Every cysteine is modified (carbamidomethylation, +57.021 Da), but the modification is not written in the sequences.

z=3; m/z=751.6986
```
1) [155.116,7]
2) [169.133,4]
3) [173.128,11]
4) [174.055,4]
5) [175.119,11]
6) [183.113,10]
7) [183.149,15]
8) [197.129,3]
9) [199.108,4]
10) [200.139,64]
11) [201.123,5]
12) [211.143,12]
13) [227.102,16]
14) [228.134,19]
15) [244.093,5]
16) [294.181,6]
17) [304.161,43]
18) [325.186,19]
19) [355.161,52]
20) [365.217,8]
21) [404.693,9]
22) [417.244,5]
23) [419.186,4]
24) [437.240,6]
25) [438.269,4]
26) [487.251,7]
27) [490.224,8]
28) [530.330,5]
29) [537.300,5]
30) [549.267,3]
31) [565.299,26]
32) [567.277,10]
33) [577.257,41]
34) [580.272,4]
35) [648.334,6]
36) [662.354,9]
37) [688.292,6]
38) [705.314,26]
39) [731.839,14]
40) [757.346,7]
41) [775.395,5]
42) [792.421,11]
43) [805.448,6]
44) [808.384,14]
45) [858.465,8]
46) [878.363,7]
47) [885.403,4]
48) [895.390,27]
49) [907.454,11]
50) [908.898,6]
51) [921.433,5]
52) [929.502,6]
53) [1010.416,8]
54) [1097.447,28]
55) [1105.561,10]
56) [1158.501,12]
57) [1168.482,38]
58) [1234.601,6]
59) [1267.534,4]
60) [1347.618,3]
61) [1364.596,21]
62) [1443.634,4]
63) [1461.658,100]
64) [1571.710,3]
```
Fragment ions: 169.133 int. PV-CO, 175.119 y1, 183.149 int. LP-CO, 197.129 int. PV, 199.108 int. PE-CO, 200.139 a2, 211.143 int. LP, 227.102 int. PE, 228.134 b2, 294.181 int. PPV, 304.161 y2, 325.186 b3, 355.161 int. PEQ, 365.217 int. PPVA, 419.186 y3, 437.240 int. PLPE, 438.269 b4, 490.224 y4, 549.267 int. PEQPP, 565.299 int. PLPEQ, 567.277 int. PPVASD, 577.257 y5, 648.334 int. PEQPPV, 662.354 int. PLPEQP, 688.292 y6-NH3, 705.314 y6, 775.395 b7-NH3, 792.421 b7, 878.363 y7-NH3, 895.390 y7, 1010.416 y8, 1097.447 y9, 1168.482 y10, 1364.596 y12, 1443.634 y13-H2O, 1461.658 y13, 1571.710 y14-H2O
Best candidate: NLPLPEQPPVASDW(kyn)QSADER
Reliability: 0.90
Modified residues: oxidation to kynurenine on W14
Chemical formula: C97H149N27O35
Calculated mass: 2252.0709 Da
Error: +1.3 ppm
Share of listed intensity explained: 78%
Cleavages seen: 15 of 19
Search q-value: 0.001
Protein: Uncharacterized protein (SMACR_07838, A0A8S8ZTI9)
Position in protein: 81-100
Species: Sordaria macrospora
Order taken from the database: N1-L2, P5-Q7, P9-V10

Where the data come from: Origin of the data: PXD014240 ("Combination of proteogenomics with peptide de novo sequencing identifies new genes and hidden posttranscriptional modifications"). The sample was obtained from Sordaria macrospora. The sample: strain: R19027 (wild type); genotype: wild type; genome: PRJNA391581; material: mycelium; time: 7 days; medium: BMM liquid medium; method: trypsin digestion, pH 8. Proteins were cut into peptides with trypsin.